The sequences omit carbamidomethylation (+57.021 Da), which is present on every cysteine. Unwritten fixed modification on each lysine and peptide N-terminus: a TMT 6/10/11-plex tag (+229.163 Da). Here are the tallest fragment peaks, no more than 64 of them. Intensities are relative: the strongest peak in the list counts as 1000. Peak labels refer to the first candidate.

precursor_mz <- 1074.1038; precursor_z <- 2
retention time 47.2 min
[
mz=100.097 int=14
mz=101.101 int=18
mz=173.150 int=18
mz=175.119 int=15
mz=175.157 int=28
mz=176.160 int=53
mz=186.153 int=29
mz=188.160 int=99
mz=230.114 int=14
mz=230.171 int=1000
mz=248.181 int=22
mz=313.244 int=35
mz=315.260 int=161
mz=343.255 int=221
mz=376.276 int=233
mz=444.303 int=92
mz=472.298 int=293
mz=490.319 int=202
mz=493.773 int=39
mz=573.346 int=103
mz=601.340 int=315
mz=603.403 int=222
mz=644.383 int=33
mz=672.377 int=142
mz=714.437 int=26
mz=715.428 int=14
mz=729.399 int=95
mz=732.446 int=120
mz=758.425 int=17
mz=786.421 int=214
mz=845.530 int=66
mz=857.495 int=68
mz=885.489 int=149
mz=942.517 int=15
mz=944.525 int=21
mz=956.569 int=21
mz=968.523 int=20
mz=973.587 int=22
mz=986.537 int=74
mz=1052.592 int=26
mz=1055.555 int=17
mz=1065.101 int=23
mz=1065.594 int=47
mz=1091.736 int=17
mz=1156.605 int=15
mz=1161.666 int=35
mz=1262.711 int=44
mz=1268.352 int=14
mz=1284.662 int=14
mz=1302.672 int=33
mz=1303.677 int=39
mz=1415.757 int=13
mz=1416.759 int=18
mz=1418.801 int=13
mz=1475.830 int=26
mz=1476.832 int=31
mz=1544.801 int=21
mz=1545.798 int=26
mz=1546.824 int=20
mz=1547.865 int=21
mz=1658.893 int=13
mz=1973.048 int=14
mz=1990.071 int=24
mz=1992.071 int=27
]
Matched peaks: {"230.171": "cleaved tag", "601.340": "b3", "472.298": "b2", "376.276": "y1", "603.403": "y3", "343.255": "b1", "786.421": "b6", "490.319": "y2", "315.260": "a1", "885.489": "b7", "672.377": "b4", "732.446": "y4", "573.346": "a3", "729.399": "b5", "444.303": "a2", "986.537": "b8", "857.495": "a7", "845.530": "y5", "1065.594": "precursor-NH3^2", "1262.711": "y9", "1303.677": "b11 13C", "1161.666": "y8", "1302.672": "b11", "644.383": "a4", "1476.832": "y12 13C", "1545.798": "b13 13C", "714.437": "y4-H2O", "1475.830": "y12", "1065.101": "precursor-H2O^2", "973.587": "y6", "1544.801": "b13", "956.569": "y6-NH3", "968.523": "b8-H2O", "1416.759": "b12 13C", "1055.555": "b9-H2O", "758.425": "a6", "1156.605": "b10-H2O", "1284.662": "b11-H2O", "230.114": "int. TQ", "1658.893": "y14-NH3", "1415.757": "b12", "1418.801": "y11"}
Candidate peptides:
  LEEAGGVTSTQIELNK, high, 99%
Elemental formula: C87[13C]8H161N21[15N]2O32; Theoretical neutral mass: 2146.1887 Da; Backbone bonds with an ion: 14 of 15; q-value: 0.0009; Protein: Myosin-3 (Myh3, P13541); Location: 1151-1166; Precursor neutral mass: 2146.193 Da

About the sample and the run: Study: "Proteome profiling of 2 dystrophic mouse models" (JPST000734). The sample is from Mus musculus. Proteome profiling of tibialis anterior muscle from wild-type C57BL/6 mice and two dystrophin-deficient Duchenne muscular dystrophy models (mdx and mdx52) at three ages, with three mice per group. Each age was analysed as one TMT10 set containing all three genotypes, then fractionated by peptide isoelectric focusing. The sample: strain: C57BL/6 background; material: tibialis anterior muscle; health: mixed: healthy and Duchenne muscular dystrophy models; multiplexed genotypes: wild type, mdx, mdx52 (3 mice each); fraction: IEF fraction 32. The digesting enzyme was trypsin. Measured on Q Exactive (HCD).